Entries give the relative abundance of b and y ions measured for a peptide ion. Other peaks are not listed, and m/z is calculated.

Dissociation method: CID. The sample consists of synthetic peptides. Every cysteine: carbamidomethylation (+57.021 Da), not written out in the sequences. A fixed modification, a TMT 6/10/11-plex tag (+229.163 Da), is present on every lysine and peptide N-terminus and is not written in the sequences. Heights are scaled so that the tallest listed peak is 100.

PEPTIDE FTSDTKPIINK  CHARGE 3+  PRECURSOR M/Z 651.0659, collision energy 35
376.276 (9.1) [y1]
377.239 (11.4) [b1]
478.286 (4.5) [b2]
490.319 (20.5) [y2]
603.403 (22.7) [y3]
618.355 (6.8) [b7++]
674.897 (22.7) [b8++]
680.345 (100.0) [b4]
716.487 (4.5) [y4]
731.440 (15.9) [b9++]
737.456 (9.1) [y9++]
781.393 (4.5) [b5]
788.461 (40.9) [b10++]
813.540 (70.5) [y5]
1138.651 (2.3) [b6]

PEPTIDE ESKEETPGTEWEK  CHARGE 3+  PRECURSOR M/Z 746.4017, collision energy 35
346.202 (1.0) [y3++]
359.213 (9.2) [b1]
376.276 (34.7) [y1]
402.255 (4.1) [b3++]
446.245 (3.1) [b2]
466.776 (25.5) [b4++]
505.318 (32.6) [y2]
531.298 (100.0) [b5++]
538.285 (28.6) [y7++]
581.821 (71.4) [b6++]
588.809 (5.1) [y8++]
630.348 (5.1) [b7++]
658.859 (25.5) [b8++]
691.398 (66.3) [y3]
709.382 (23.5) [b9++]
717.851 (3.1) [y10++]
773.904 (46.9) [b10++]
803.503 (4.1) [b3]
820.440 (25.5) [y4]
866.943 (20.4) [b11++]
896.480 (5.1) [y11++]
921.488 (15.3) [y5]
931.465 (42.8) [b12++]
932.545 (7.1) [b4]
939.996 (38.8) [y12++]
978.509 (17.3) [y6]
1061.588 (17.3) [b5]
1075.562 (80.6) [y7]
1162.636 (34.7) [b6]
1176.610 (23.5) [y8]
1305.652 (5.1) [y9]
1316.710 (5.1) [b8]
1417.757 (2.0) [b9]
1434.695 (1.0) [y10]
1546.800 (3.1) [b10]
1732.879 (1.0) [b11]

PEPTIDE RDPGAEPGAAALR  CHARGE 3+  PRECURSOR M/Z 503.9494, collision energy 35
175.119 (8.0) [y1]
180.124 (1.0) [y3++]
193.639 (7.0) [b1++]
215.642 (20.0) [y4++]
251.153 (49.0) [b2++]
288.203 (1.0) [y2]
328.190 (25.0) [b4++]
359.240 (4.0) [y3]
363.708 (19.0) [b5++]
386.271 (2.0) [b1]
428.238 (100.0) [y9++]
430.277 (10.0) [y4]
476.756 (8.0) [b7++]
540.785 (9.0) [b9++]
558.336 (18.0) [y6]
562.788 (2.0) [y12++]
576.304 (27.0) [b10++]
598.351 (2.0) [b3]
611.823 (51.0) [b11++]
655.389 (85.0) [y7]
668.365 (21.0) [b12++]
726.410 (4.0) [b5]
784.431 (3.0) [y8]
855.468 (11.0) [y9]
1009.543 (25.0) [y11]

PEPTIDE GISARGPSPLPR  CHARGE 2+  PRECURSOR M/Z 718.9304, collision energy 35
272.172 (36.8) [y2]
287.192 (26.3) [b1]
385.256 (5.3) [y3]
400.276 (31.6) [b2]
478.280 (15.8) [b8++]
482.309 (47.4) [y4]
487.308 (26.3) [b3]
519.296 (21.1) [y10++]
558.345 (26.3) [b4]
569.341 (47.4) [y5]
575.838 (21.1) [y11++]
583.348 (94.7) [b10++]
631.875 (100.0) [b11++]
666.393 (94.7) [y6]
714.446 (10.5) [b5]
723.415 (89.5) [y7]
771.467 (31.6) [b6]
879.516 (5.3) [y8]
950.553 (10.5) [y9]
955.552 (26.3) [b8]
1037.585 (10.5) [y10]
1150.669 (10.5) [y11]
1165.689 (79.0) [b10]
1262.742 (79.0) [b11]

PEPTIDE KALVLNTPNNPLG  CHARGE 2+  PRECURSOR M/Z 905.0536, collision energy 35
286.176 (2.0) [y3]
400.219 (2.0) [y4]
514.262 (1.0) [y5]
549.376 (4.0) [b6++]
587.428 (5.0) [b1]
599.900 (13.0) [b7++]
611.315 (15.0) [y6]
658.465 (3.0) [b2]
705.448 (11.0) [b9++]
712.362 (7.0) [y7]
762.469 (100.0) [b10++]
771.549 (7.0) [b3]
810.995 (20.0) [b11++]
826.405 (3.0) [y8]
867.538 (61.0) [b12++]
870.618 (20.0) [b4]
939.489 (4.0) [y9]
983.702 (15.0) [b5]
1097.745 (17.0) [b6]
1198.792 (39.0) [b7]
1409.888 (3.0) [b9]
1523.931 (8.0) [b10]

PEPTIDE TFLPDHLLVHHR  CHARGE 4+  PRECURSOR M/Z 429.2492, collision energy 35
156.593 (1.0) [y2++]
175.119 (5.0) [y1]
225.122 (5.0) [y3++]
274.656 (2.0) [y4++]
304.516 (13.0) [y7+++]
312.178 (8.0) [y2]
331.218 (4.0) [b1]
375.209 (72.0) [y9+++]
387.740 (6.0) [y6++]
412.904 (2.0) [y10+++]
449.237 (6.0) [y3]
456.270 (16.0) [y7++]
461.926 (1.0) [y11+++]
468.273 (6.0) [b10+++]
470.758 (4.0) [b6++]
478.286 (47.0) [b2]
513.783 (8.0) [y8++]
527.300 (4.0) [b7++]
548.305 (5.0) [y4]
562.310 (100.0) [y9++]
583.842 (9.0) [b8++]
591.370 (26.0) [b3]
633.376 (9.0) [b9++]
661.389 (4.0) [y5]
688.423 (2.0) [b4]
701.906 (7.0) [b10++]
774.473 (1.0) [y6]
803.450 (3.0) [b5]

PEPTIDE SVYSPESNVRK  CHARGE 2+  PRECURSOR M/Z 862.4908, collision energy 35
317.202 (30.0) [b1]
376.276 (31.0) [y1]
416.271 (53.0) [b2]
529.811 (9.0) [y7++]
532.377 (5.0) [y2]
573.327 (7.0) [y8++]
579.334 (58.0) [b3]
631.445 (7.0) [y3]
654.859 (6.0) [y9++]
666.366 (66.0) [b4]
674.857 (30.0) [b10++]
704.393 (11.0) [y10++]
745.488 (6.0) [y4]
763.419 (2.0) [b5]
832.520 (89.0) [y5]
892.461 (41.0) [b6]
961.563 (5.0) [y6]
979.493 (5.0) [b7]
1058.616 (100.0) [y7]
1093.536 (8.0) [b8]
1145.648 (69.0) [y8]
1192.605 (9.0) [b9]
1308.711 (66.0) [y9]
1348.706 (22.0) [b10]
1407.779 (21.0) [y10]

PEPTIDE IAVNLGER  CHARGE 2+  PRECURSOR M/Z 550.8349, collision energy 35
175.119 (19.0) [y1]
343.254 (35.0) [b1]
344.193 (13.0) [y6++]
361.183 (5.0) [y3]
414.291 (29.0) [b2]
474.267 (6.0) [y4]
513.360 (26.0) [b3]
588.310 (15.0) [y5]
627.403 (55.0) [b4]
687.378 (24.0) [y6]
740.487 (43.0) [b5]
758.416 (100.0) [y7]
797.508 (27.0) [b6]
926.551 (70.0) [b7]

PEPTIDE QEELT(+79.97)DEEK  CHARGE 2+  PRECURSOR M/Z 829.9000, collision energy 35
358.229 (14.0) [b1]
375.198 (5.0) [y4++]
376.276 (43.0) [y1]
465.705 (1.0) [y5++]
487.271 (27.0) [b2]
505.318 (31.0) [y2]
522.247 (3.0) [y6++]
616.314 (49.0) [b3]
634.361 (86.0) [y3]
651.289 (2.0) [y8++]
729.398 (32.0) [b4]
749.388 (100.0) [y4]
910.412 (2.0) [b5]
930.402 (7.0) [y5]
1025.439 (45.0) [b6]
1043.486 (11.0) [y6]
1154.482 (15.0) [b7]
1283.524 (17.0) [b8]
1301.571 (4.0) [y8]

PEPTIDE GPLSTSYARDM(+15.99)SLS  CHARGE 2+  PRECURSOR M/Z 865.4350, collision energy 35
287.192 (8.0) [b1]
384.244 (1.0) [b2]
497.328 (10.0) [b3]
568.228 (5.0) [y5]
573.758 (2.0) [y10++]
581.825 (14.0) [b9++]
584.361 (11.0) [b4]
617.274 (2.0) [y11++]
639.338 (100.0) [b10++]
685.408 (11.0) [b5]
712.856 (12.0) [b11++]
722.343 (4.0) [y13++]
724.329 (20.0) [y6]
756.372 (24.0) [b12++]
772.440 (12.0) [b6]
795.367 (5.0) [y7]
812.914 (64.0) [b13++]
935.504 (10.0) [b7]
958.430 (4.0) [y8]
1006.541 (12.0) [b8]
1045.462 (6.0) [y9]
1146.510 (9.0) [y10]
1162.642 (3.0) [b9]
1233.542 (6.0) [y11]
1277.669 (4.0) [b10]
1443.678 (8.0) [y13]
1511.736 (7.0) [b12]

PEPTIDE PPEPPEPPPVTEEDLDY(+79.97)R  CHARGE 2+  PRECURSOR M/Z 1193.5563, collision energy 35
418.149 (25.0) [y2]
533.176 (1.0) [y3]
553.318 (80.0) [b3]
646.260 (21.0) [y4]
650.371 (3.0) [b4]
658.774 (8.0) [y10++]
707.300 (1.0) [y11++]
747.424 (4.0) [b5]
755.827 (1.0) [y12++]
761.287 (10.0) [y5]
820.348 (1.0) [y13++]
876.466 (100.0) [b6]
890.329 (5.0) [y6]
917.401 (6.0) [y15++]
973.519 (8.0) [b7]
1019.372 (4.0) [y7]
1030.448 (3.0) [y17++]
1070.572 (9.0) [b8]
1120.419 (12.0) [y8]
1167.625 (7.0) [b9]
1219.488 (4.0) [y9]
1266.693 (6.0) [b10]
1316.541 (9.0) [y10]
1367.741 (4.0) [b11]
1413.593 (18.0) [y11]
1496.783 (9.0) [b12]
1510.646 (82.0) [y12]
1625.826 (9.0) [b13]
1639.689 (4.0) [y13]
1736.741 (21.0) [y14]
1740.853 (21.0) [b14]
1833.794 (51.0) [y15]
1853.937 (4.0) [b15]
1968.964 (21.0) [b16]

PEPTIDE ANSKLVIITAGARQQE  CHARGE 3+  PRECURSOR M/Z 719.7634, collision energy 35
301.207 (3.0) [b1]
415.250 (4.0) [b2]
430.274 (27.0) [b4++]
486.816 (49.0) [b5++]
487.257 (25.0) [y9++]
502.282 (3.0) [b3]
536.350 (100.0) [b6++]
543.799 (2.0) [y10++]
560.279 (3.0) [y4]
592.892 (76.0) [b7++]
593.333 (60.0) [y11++]
631.316 (5.0) [y5]
649.434 (75.0) [b8++]
688.337 (29.0) [y6]
699.958 (33.0) [b9++]
735.476 (11.0) [b10++]
759.374 (24.0) [y7]
763.987 (20.0) [b11++]
799.506 (11.0) [b12++]
828.504 (4.0) [y13++]
859.540 (2.0) [b4]
860.422 (50.0) [y8]
872.020 (7.0) [y14++]
877.556 (12.0) [b13++]
929.041 (10.0) [y15++]
941.586 (5.0) [b14++]
972.624 (2.0) [b5]
973.506 (43.0) [y9]
1005.615 (4.0) [b15++]
1071.693 (4.0) [b6]
1086.590 (37.0) [y10]
1184.777 (2.0) [b7]
1185.659 (11.0) [y11]
1297.861 (1.0) [b8]
1298.743 (5.0) [y12]

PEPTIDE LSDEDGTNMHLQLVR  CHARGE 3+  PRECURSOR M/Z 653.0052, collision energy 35
274.187 (8.0) [y2]
343.254 (7.0) [b1]
383.240 (23.0) [y6++]
387.271 (17.0) [y3]
430.286 (4.0) [b2]
448.760 (11.0) [y7++]
505.782 (13.0) [y8++]
515.330 (54.0) [y4]
545.313 (42.0) [b3]
556.306 (7.0) [y9++]
584.816 (96.0) [y10++]
628.414 (89.0) [y5]
642.330 (12.0) [y11++]
665.301 (42.0) [b10++]
674.356 (18.0) [b4]
706.851 (17.0) [y12++]
721.843 (30.0) [b11++]
764.365 (3.0) [y13++]
765.473 (75.0) [y6]
785.872 (41.0) [b12++]
789.383 (100.0) [b5]
807.881 (5.0) [y14++]
842.414 (35.0) [b13++]
846.404 (16.0) [b6]
891.948 (29.0) [b14++]
896.513 (19.0) [y7]
947.452 (13.0) [b7]
1010.556 (11.0) [y8]
1061.495 (24.0) [b8]
1168.625 (1.0) [y10]
1192.535 (23.0) [b9]

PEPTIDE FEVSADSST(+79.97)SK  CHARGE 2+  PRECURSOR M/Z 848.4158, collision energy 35
376.276 (22.0) [y1]
377.239 (19.0) [b1]
463.308 (91.0) [y2]
506.281 (30.0) [b2]
546.245 (8.0) [y8++]
605.350 (20.0) [b3]
644.322 (2.0) [y3]
692.382 (10.0) [b4]
731.354 (4.0) [y4]
763.419 (19.0) [b5]
818.386 (66.0) [y5]
878.446 (100.0) [b6]
933.413 (6.0) [y6]
965.478 (8.0) [b7]
1004.450 (4.0) [y7]
1052.510 (9.0) [b8]
1091.482 (14.0) [y8]
1190.550 (7.0) [y9]
1233.524 (3.0) [b9]
1319.593 (3.0) [y10]
1320.556 (6.0) [b10]